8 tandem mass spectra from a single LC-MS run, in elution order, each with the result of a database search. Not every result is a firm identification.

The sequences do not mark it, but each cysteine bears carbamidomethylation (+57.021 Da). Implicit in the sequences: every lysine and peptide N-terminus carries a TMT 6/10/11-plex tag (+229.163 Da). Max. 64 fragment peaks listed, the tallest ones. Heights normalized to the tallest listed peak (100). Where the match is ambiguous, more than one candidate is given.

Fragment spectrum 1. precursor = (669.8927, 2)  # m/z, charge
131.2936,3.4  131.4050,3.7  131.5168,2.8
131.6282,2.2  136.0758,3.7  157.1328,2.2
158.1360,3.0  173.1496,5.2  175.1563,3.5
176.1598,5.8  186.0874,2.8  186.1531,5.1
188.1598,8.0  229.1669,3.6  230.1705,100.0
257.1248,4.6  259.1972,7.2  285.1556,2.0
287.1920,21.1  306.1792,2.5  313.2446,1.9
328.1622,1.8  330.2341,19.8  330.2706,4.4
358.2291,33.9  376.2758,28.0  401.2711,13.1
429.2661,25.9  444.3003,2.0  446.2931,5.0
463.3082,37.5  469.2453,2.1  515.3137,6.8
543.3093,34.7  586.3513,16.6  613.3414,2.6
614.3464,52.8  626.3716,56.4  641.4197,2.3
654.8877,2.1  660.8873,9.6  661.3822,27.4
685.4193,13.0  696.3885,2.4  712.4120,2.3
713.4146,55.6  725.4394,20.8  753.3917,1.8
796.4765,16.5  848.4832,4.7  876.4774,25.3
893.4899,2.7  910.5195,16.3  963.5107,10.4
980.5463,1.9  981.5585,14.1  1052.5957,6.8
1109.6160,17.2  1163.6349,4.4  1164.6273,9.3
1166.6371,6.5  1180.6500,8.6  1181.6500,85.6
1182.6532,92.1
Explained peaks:
ion	m/z
immonium Y	136.08
int AN	186.09
whole tag	230.17
int AAN	257.12
a1	259.20
int NAV	285.16
b1	287.19
int AANA	328.16
a2	330.23
b2	358.23
y1	376.28
a3	401.27
b3	429.27
y2	463.31
a4	515.31
b4	543.31
a5	586.35
b5	614.35
y3	626.37
prec-H2O++	660.89
prec-NH3++	661.38
a6	685.42
b6-NH3	696.39
b6	713.41
y4	725.44
y5	796.48
a7	848.48
b7	876.48
y6-NH3	893.49
y6	910.52
b8	963.51
y7	981.56
y8	1052.60
Candidate: GAANAVYSK
Assignment confidence: confident, 99%
Chemical formula: C54[13C]8H101N13[15N]2O17 | Residues the ladder does not order: none

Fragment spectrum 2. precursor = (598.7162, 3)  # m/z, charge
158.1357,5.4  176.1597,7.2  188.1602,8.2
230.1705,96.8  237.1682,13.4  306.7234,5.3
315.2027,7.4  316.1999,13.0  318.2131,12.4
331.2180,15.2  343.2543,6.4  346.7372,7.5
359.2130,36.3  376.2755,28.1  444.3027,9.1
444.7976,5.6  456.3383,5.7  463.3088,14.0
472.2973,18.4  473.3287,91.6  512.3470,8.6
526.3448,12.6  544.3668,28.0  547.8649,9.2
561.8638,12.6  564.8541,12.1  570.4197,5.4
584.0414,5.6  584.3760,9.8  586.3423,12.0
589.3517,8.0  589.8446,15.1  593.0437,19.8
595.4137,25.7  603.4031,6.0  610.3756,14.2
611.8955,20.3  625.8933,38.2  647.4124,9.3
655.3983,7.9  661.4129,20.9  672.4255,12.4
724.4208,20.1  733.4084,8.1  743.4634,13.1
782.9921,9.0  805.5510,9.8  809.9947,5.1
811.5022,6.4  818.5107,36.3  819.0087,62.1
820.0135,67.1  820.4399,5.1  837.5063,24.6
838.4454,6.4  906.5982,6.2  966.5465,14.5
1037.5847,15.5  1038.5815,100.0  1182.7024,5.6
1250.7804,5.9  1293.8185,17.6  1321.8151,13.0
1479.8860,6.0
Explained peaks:
ion	m/z
whole tag	230.17
y2++	237.17
b3++	306.72
b1	343.25
b4-NH3++	346.74
y1	376.28
b2	456.34
y2	473.33
b7++	526.34
y3	544.37
b8++	561.86
prec-NH3+++	593.04
b3-NH3	595.41
b9++	625.89
y4-NH3	655.40
b10++	661.41
y4	672.43
y5	743.46
b5-NH3	805.55
b6-NH3	906.60
y9	1182.70
b9	1250.78
a10	1293.82
b10	1321.82
Candidate: LLRPLTQAQAPK
Assignment confidence: confident, 99%
Chemical formula: C76[13C]8H146N20[15N]2O20 | Residues the ladder does not order: P4-Q7

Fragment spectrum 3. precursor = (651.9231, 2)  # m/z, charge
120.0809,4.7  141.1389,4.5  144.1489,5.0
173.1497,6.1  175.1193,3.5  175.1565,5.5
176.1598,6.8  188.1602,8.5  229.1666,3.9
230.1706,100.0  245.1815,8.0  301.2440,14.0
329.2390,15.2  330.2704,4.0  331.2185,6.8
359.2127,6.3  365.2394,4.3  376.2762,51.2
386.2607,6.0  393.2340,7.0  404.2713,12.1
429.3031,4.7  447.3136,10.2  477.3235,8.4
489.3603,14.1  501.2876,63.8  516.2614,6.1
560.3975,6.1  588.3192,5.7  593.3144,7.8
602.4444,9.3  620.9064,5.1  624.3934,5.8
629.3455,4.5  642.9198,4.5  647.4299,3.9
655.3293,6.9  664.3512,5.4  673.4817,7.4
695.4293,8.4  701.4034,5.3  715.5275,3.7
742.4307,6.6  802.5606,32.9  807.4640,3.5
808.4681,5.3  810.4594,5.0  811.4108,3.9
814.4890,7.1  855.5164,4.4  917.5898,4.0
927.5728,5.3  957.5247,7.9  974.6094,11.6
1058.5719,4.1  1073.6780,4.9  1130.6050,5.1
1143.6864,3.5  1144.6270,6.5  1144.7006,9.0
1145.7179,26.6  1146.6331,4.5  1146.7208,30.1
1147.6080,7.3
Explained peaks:
ion	m/z
whole tag	230.17
a1	301.24
b1	329.24
y1	376.28
b2	386.26
y2	489.36
b3	501.29
b4	588.32
y3	602.44
prec-H2O++	642.92
b5	701.40
y4	715.53
y5	802.56
b6	814.49
y6	917.59
b7	927.57
y7	974.61
Candidate: VGN[Deamidated]SILLK
Assignment confidence: confident, 99%
Chemical formula: C54[13C]8H109N11[15N]2O16 | Residues the ladder does not order: none

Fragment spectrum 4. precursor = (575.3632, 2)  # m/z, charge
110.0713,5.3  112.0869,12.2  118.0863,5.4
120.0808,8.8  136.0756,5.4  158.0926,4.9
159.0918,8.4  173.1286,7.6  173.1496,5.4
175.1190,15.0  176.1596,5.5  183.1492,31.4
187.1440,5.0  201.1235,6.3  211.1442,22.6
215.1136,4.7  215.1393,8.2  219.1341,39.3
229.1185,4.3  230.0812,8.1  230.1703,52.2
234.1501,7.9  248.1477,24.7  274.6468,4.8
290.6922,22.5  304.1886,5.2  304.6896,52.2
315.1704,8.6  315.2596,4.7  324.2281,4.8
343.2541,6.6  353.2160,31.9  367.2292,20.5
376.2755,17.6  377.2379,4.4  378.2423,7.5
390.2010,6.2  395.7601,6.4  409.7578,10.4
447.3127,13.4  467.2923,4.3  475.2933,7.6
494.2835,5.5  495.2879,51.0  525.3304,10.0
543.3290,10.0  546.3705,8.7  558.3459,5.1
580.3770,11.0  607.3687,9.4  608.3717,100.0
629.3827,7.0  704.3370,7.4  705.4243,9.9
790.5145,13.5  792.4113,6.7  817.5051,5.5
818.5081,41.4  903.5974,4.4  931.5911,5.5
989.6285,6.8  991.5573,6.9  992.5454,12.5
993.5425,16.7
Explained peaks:
ion	m/z
immonium H	110.07
y1	118.09
y2-H2O	201.12
y2	219.13
whole tag	230.17
int LPL	324.23
b4++	353.22
b1	367.23
b5++	409.76
a2	467.29
b2	495.29
a3	580.38
b3	608.37
b4	705.42
a5	790.51
b5	818.51
a6	903.60
b6	931.59
Candidate: HQLPLITV
Assignment confidence: confident, 99%
Chemical formula: C51[13C]4H93N12[15N]O13 | Residues the ladder does not order: none

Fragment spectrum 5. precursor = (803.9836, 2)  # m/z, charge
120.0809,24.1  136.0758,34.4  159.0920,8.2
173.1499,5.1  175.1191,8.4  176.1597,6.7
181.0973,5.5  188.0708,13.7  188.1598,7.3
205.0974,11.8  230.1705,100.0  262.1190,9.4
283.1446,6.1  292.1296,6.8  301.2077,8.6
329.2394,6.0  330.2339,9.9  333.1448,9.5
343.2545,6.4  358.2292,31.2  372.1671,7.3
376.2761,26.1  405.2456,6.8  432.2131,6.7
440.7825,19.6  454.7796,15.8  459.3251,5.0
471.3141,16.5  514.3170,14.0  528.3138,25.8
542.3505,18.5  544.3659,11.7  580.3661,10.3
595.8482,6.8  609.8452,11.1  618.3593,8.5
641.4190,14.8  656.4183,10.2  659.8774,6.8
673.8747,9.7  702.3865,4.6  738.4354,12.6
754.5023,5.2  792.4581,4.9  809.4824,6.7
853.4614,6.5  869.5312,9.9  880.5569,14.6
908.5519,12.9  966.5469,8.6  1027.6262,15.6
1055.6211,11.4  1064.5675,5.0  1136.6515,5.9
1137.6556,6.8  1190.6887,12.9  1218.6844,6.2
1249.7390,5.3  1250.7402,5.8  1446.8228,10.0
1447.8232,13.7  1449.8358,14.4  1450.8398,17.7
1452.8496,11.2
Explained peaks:
ion	m/z
immonium F	120.08
whole tag	230.17
a1	330.23
b1	358.23
y1	376.28
b2	471.31
b3	542.35
y3	580.37
b4	641.42
y5	738.44
b5	754.50
y6	853.46
b6	869.53
y7	966.55
y9	1136.65
y9 isotope	1137.66
y10	1249.74
y10 isotope	1250.74
Candidate: QLAVLDSAGFK
Assignment confidence: confident, 99%
Chemical formula: C68[13C]8H125N15[15N]2O20 | Residues the ladder does not order: S7-A8, G9-F10

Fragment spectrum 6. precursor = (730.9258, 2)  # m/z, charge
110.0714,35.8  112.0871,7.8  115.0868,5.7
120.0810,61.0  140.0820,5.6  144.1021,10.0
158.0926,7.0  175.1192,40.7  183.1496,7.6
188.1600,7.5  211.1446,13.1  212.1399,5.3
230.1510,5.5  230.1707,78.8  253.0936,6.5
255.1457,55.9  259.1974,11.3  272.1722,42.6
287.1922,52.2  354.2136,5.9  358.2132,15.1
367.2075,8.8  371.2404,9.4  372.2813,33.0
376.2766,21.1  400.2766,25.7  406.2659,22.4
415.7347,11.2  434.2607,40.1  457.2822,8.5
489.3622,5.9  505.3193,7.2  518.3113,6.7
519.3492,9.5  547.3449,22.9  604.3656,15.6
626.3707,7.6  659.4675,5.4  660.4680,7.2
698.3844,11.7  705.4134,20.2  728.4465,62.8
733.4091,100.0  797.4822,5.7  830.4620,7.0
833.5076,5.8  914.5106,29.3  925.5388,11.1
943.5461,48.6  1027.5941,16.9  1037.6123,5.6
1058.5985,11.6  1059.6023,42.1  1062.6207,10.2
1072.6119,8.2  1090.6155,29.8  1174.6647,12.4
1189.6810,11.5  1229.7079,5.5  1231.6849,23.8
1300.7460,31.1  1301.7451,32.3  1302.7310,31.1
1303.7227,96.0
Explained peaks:
ion	m/z
immonium R-NH3	112.09
immonium F	120.08
y1-NH3	158.09
y1	175.12
int PL-CO	183.15
int PL	211.14
whole tag	230.17
y2-NH3	255.15
a1	259.20
y2	272.17
b1	287.19
y3-NH3	354.21
int PLF	358.21
y3	371.24
a2	406.27
b2	434.26
int PLFV	457.28
y4	518.31
a3	519.35
b3	547.34
b4	604.37
a5	705.41
y6	728.45
b5	733.41
b6	830.46
y8	914.51
b7-H2O	925.54
b7	943.55
y9	1027.59
a8	1062.62
b8-H2O	1072.61
b8	1090.62
y10	1174.66
b9	1189.68
Candidate: GFIGEPLFVPR
Assignment confidence: confident, 99%
Chemical formula: C68[13C]4H110N15[15N]O16 | Residues the ladder does not order: none

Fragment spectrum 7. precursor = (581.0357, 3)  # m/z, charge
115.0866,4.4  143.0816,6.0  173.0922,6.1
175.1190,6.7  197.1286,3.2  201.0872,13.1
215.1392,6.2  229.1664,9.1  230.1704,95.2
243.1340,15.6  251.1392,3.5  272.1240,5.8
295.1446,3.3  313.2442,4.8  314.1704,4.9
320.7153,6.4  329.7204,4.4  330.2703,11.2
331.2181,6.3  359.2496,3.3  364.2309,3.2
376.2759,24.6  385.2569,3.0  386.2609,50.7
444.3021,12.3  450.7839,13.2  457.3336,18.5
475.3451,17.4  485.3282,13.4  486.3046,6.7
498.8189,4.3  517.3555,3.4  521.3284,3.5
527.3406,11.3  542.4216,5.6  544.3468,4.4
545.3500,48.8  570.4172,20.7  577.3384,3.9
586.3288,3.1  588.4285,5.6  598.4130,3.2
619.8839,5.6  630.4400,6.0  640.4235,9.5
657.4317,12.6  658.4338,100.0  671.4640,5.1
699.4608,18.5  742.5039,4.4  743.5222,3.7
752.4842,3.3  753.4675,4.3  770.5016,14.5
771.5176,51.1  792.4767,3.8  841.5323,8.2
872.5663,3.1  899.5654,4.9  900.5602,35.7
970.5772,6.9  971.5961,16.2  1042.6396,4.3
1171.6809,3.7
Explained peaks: -
Candidate: not identified

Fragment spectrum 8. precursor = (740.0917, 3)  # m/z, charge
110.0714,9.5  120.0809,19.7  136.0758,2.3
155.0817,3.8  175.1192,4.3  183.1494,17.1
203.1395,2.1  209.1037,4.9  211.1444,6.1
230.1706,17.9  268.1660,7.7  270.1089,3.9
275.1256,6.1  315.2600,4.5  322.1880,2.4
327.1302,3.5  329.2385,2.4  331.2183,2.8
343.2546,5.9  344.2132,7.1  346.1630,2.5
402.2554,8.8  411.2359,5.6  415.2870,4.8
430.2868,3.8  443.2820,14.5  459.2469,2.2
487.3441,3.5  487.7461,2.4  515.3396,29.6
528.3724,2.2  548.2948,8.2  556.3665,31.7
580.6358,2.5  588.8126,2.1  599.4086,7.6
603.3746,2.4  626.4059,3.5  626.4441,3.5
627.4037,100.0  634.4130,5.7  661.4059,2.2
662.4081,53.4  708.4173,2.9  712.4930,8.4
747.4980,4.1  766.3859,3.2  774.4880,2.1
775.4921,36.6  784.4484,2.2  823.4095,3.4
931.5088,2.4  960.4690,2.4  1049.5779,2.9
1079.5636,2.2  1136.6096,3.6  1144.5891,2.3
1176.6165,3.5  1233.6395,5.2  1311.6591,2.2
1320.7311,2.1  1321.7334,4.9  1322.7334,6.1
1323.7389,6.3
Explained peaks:
ion	m/z
immonium H	110.07
immonium F	120.08
y2	203.14
whole tag	230.17
int PIG	268.17
int PGD	270.11
int HAI	322.19
int GPGD	327.13
b1	331.22
int HHA	346.16
b2	402.26
y4	411.24
int HHAI	459.25
a3	487.34
b3	515.34
y5	548.29
y11++	588.81
a4	634.41
b4	662.41
a5	747.50
b5	775.49
y10	1079.56
y11	1176.62
y12	1233.64
Candidate: TALFLPIGPGDFLVHHAIA
Assignment confidence: confident, 99%
Chemical formula: C104[13C]4H165N24[15N]O25 | Residues the ladder does not order: P6-I7, G10-V14, H16-A17, I18-A19

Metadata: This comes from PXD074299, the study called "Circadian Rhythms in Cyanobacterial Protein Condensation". Sample species: Synechococcus elongatus PCC 7942 = FACHB-805. The study asks how the circadian clock controls glycogen metabolism in the cyanobacterium Synechococcus elongatus PCC 7942, focusing on rhythmic condensation of glycogen synthase GlgA. Cells collected at dawn and dusk were separated into insoluble pellet and soluble supernatant fractions, and their proteomes were compared by TMT-labelled quantitative proteomics. Conditions of this sample: strain: PCC 7942; time: dusk; extract: insoluble pellet fraction. For digestion, trypsin was used. The instrument was Orbitrap Fusion Lumos, and the fragmentation method was HCD.